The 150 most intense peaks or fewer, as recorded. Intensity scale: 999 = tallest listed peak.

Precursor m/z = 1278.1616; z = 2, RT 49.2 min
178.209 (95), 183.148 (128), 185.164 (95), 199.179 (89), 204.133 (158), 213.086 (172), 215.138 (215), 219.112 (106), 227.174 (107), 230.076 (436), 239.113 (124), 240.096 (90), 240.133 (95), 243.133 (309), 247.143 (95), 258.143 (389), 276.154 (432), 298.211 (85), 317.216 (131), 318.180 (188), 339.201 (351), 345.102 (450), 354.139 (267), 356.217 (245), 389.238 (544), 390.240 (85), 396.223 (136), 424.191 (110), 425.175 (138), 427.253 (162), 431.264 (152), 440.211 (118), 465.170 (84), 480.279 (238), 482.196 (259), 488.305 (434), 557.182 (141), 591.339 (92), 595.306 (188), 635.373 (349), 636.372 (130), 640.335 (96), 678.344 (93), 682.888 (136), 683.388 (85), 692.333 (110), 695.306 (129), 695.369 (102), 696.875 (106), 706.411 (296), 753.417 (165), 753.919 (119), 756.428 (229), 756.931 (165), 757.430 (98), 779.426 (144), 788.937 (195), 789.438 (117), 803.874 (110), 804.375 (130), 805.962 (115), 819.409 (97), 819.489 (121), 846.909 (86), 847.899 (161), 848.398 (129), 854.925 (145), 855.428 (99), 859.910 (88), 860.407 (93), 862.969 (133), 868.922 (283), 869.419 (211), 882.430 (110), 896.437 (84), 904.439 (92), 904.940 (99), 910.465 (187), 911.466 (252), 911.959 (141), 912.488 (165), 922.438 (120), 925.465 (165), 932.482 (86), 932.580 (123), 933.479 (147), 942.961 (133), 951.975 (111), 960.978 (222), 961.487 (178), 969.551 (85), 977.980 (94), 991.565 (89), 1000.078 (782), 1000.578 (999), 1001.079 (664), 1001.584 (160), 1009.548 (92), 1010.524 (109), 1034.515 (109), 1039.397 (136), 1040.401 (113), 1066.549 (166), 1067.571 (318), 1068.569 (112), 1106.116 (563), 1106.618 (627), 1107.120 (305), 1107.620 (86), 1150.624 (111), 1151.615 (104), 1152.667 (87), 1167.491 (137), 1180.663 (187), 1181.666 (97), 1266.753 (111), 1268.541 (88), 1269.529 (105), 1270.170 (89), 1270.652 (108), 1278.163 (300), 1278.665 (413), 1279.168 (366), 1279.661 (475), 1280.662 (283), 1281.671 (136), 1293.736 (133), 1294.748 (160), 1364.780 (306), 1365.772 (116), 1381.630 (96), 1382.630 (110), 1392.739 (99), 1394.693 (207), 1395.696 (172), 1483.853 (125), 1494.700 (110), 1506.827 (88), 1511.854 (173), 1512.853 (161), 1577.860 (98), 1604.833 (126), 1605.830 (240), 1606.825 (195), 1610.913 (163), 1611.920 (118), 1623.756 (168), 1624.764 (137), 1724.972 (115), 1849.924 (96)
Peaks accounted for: 276.154 [y2 +EK], 389.238 [y3 +I], 488.305 [y4 +V], 635.373 [y5 +F], 706.411 [y6 +A], 819.489 [y7 +L], 932.580 [y8 +L], 1000.078 [y17²⁺], 1106.116 [y19²⁺ +PD], 230.076 [b2 +ND], 345.102 [b3 +D], 557.182 [b5 +PD], 1039.397 [b9], 1167.491 [b10 +K], 1268.541 [b11 +T], 1381.630 [b12 +L], 1494.700 [b13 +L], 1623.756 [b14 +E], 868.922 [b15²⁺ +L], 1849.924 [b16 +L], 925.465 [b16²⁺], 960.978 [b17²⁺ +A], 1034.515 [b18²⁺ +F], 258.143 [y2-H2O], 991.565 [y17-NH3²⁺], 803.874 [b14-NH3²⁺], 859.910 [b15-H2O²⁺], 951.975 [b17-H2O²⁺], 1278.163 [precursor²⁺], 298.211 [int. LLA], 318.180 [int. AFV], 356.217 [int. LLE], 427.253 [int. ELLA], 431.264 [int. LAFV], 695.306 [int. PDPNRD], 390.240 [y3 M+1], 636.372 [y5 M+1], 804.375 [b14-NH3²⁺ M+1], 860.407 [b15-H2O²⁺ M+1], 869.419 [b15²⁺ M+1], 961.487 [b17²⁺ M+1], 1000.578 [y17²⁺ M+1], 1001.079 [y17²⁺ M+2], 1001.584 [y17²⁺ M+3], 1040.401 [b9 M+1], 1106.618 [y19²⁺ M+1], 1107.120 [y19²⁺ M+2], 1107.620 [y19²⁺ M+3], 1278.665 [precursor²⁺ M+1], 1279.168 [precursor²⁺ M+2], 1382.630 [b12 M+1], 1624.764 [b14 M+1]
Candidate: NDDPDPNRDKTLLELLAFVIEK
Confidence: 99%
Could also be: none in contention
Chemical formula: C113H183N29O38
Precursor error: -7.5 ppm
Explained intensity: 48%
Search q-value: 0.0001
Organism: Flavobacterium johnsoniae
Residues whose order the peaks leave open: N1-D2, P4-D5, P6-D9, E21-K22
Probably mixed in: QQNAGPLQLPLNNVGVMALDYLGK, 2+, precursor 1277.17. Ions: 204.133 [y2], 317.216 [y3], 480.279 [y4], 595.306 [y5], 779.426 [y7], 910.465 [y8], 1066.549 [y10], 1279.661 [y12]

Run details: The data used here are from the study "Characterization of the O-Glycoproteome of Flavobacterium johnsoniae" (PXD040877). Species of origin: Flavobacterium johnsoniae UW101. Recorded for this sample: strain: UW101; material: soluble fraction; extract: SDS-PAGE gel bands, trypsin digest. The digesting enzyme was trypsin. Data acquired on Orbitrap Fusion Lumos.